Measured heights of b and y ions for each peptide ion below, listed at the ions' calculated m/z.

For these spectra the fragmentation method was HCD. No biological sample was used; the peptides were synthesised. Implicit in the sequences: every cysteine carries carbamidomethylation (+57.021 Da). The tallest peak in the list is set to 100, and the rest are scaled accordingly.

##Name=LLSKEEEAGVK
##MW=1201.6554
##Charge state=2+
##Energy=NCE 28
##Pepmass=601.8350
m/z (Th)|intensity [%]|ion
147.113|14|y_1
227.175|27|b_2
246.181|4|y_2
303.203|4|y_3
314.207|6|b_3
374.240|15|y_4
442.302|2|b_4
445.235|14|y_8++
488.751|100|y_9++
503.282|4|y_5
545.293|47|y_10++
571.345|4|b_5
632.325|12|y_6
700.388|1|b_6
761.368|39|y_7
829.430|7|b_7
889.463|13|y_8
900.467|1|b_8
957.489|8|b_9
976.495|91|y_9
1056.557|9|b_10
1089.579|5|y_10

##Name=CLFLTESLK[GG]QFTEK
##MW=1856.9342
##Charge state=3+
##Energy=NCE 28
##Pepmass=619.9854
m/z (Th)|intensity [%]|ion
147.113|12|y_1
274.122|45|b_2
276.155|10|y_2
377.203|16|y_3
421.190|26|b_3
447.738|15|y_6++
504.280|16|y_7++
524.271|14|y_4
534.274|5|b_4
547.796|13|y_8++
603.813|5|b_9++
612.317|9|y_9++
652.330|32|y_5
662.841|35|y_10++
719.383|33|y_11++
792.917|100|y_12++
849.459|9|y_13++
851.397|8|b_7
894.468|47|y_6
1007.552|6|y_7
1094.584|22|y_8
1223.627|7|y_9
1324.674|11|y_10

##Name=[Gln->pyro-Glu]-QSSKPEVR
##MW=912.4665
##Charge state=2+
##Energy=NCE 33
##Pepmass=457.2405
m/z (Th)|intensity [%]|ion
175.119|7|y_1
250.645|2|y_4++
274.187|9|y_2
314.692|3|y_5++
358.208|1|y_6++
403.230|5|y_3
414.198|3|b_4
500.283|100|y_4
628.378|2|y_5
640.294|2|b_6
715.410|1|y_6

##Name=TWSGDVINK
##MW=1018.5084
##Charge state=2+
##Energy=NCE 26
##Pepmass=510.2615
m/z (Th)|intensity [%]|ion
147.113|2|y_1
261.156|7|y_2
288.134|38|b_2
374.240|4|y_3
375.166|2|b_3
459.738|3|y_8++
473.308|4|y_4
588.335|1|y_5
645.357|11|y_6
732.389|100|y_7
918.468|2|y_8

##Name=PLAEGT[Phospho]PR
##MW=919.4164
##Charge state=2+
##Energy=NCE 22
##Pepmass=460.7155
m/z (Th)|intensity [%]|ion
175.119|3|y_1
211.144|44|b_2
272.172|75|y_2
282.181|12|b_3
411.224|12|b_4
510.207|11|y_4
639.250|12|y_5
649.259|3|b_6
710.287|100|y_6
823.371|21|y_7

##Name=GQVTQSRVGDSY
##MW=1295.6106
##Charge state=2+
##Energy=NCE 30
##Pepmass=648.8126
m/z (Th)|intensity [%]|ion
182.081|9|y_1
186.087|100|b_2
269.113|11|y_2
285.156|21|b_3
386.203|5|b_4
506.738|4|y_9++
556.273|4|y_10++
696.331|6|y_6
757.395|8|b_7
783.363|36|y_7
856.464|4|b_8
911.422|37|y_8
913.485|5|b_9
1012.469|96|y_9
1028.512|11|b_10
1111.538|46|y_10

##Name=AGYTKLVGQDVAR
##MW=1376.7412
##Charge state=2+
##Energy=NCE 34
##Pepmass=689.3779
m/z (Th)|intensity [%]|ion
129.066|1|b_2
175.119|16|y_1
246.156|5|y_2
292.129|23|b_3
345.224|30|y_3
393.177|25|b_4
460.251|7|y_4
493.293|20|y_9++
521.272|8|b_5
543.817|11|y_10++
588.310|8|y_5
625.349|4|y_11++
634.356|29|b_6
645.331|97|y_6
653.859|6|y_12++
733.424|12|b_7
744.400|99|y_7
790.446|1|b_8
857.484|100|y_8
985.579|31|y_9
1033.531|2|b_10
1086.627|15|y_10
1249.690|1|y_11

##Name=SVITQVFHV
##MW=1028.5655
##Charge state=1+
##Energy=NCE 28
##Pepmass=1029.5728
m/z (Th)|intensity [%]|ion
187.108|6|b_2
255.145|91|y_2
300.192|19|b_3
401.239|20|b_4
402.214|100|y_3
501.282|46|y_4
529.298|34|b_5
628.366|75|b_6
629.341|19|y_5
730.388|46|y_6
775.435|32|b_7
843.472|18|y_7
912.494|85|b_8

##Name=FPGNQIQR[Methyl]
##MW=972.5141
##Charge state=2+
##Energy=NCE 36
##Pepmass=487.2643
m/z (Th)|intensity [%]|ion
189.135|20|y_1
245.128|6|b_2
317.193|16|y_2
413.730|53|y_7++
430.277|16|y_3
558.336|14|y_4
672.379|24|y_5
729.400|100|y_6
826.453|21|y_7

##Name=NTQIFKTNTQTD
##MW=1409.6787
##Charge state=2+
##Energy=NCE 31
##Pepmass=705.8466
m/z (Th)|intensity [%]|ion
134.045|16|y_1
216.098|63|b_2
235.092|100|y_2
344.156|77|b_3
363.151|8|y_3
457.241|47|b_4
524.775|11|b_9++
588.804|15|b_10++
604.309|12|b_5
639.328|5|b_11++
807.384|24|y_7
833.452|21|b_7
947.495|8|b_8
954.453|71|y_8
1048.542|12|b_9
1067.537|36|y_9
1176.601|9|b_10
1195.595|8|y_10

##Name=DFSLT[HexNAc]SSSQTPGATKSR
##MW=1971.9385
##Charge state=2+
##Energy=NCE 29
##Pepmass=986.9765
m/z (Th)|intensity [%]|ion
175.119|6|y_1
262.151|10|y_2
263.103|9|b_2
350.135|27|b_3
390.246|8|y_3
463.219|8|b_4
491.294|15|y_4
562.331|3|y_5
603.807|8|y_12++
619.352|6|y_6
716.405|100|y_7
817.453|36|y_8
929.463|3|y_16++
945.511|19|y_9
1032.543|27|y_10
1119.575|26|y_11
1206.607|38|y_12
1510.734|8|y_13